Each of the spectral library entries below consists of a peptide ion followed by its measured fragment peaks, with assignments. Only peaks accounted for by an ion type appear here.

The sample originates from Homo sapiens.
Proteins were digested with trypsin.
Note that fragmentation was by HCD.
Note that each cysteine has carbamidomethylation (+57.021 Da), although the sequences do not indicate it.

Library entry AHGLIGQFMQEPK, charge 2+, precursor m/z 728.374
101.072 | 91 imm Q,
110.072 | 348 imm H,
120.081 | 432 imm F,
129.103 | 365 y1-H2O,
130.087 | 100 y1-NH3,
147.113 | 217 y1,
181.109 | 235 a2,
209.104 | 869 b2,
226.155 | 108 y2-H2O,
244.166 | 504 y2,
266.125 | 511 b3,
351.213 | 151 a4,
355.197 | 172 y3-H2O,
361.198 | 1000 b4-H2O,
379.209 | 318 b4,
492.293 | 137 b5,
779.377 | 75 y6,
964.459 | 228 y8,
1077.540 | 145 y9,
1247.646 | 264 y11
Estimated confidence: 0.99

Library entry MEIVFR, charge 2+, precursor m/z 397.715
120.081 | 129 imm F,
158.093 | 64 y1-NH3,
175.119 | 257 y1,
185.165 | 54 int(IV-CO),
213.160 | 37 int(IV),
215.139 | 41 int(EI-CO),
219.149 | 41 int(VF-CO),
233.096 | 432 a2,
243.134 | 49 int(EI),
247.144 | 20 int(VF),
261.091 | 345 b2,
305.161 | 186 y2-NH3,
322.188 | 163 y2,
374.176 | 25 b3,
404.230 | 46 y3-NH3,
421.256 | 313 y3,
517.314 | 19 y4-NH3,
534.341 | 1000 y4,
645.370 | 92 y5-H2O,
663.383 | 587 y5
Estimated confidence: 0.95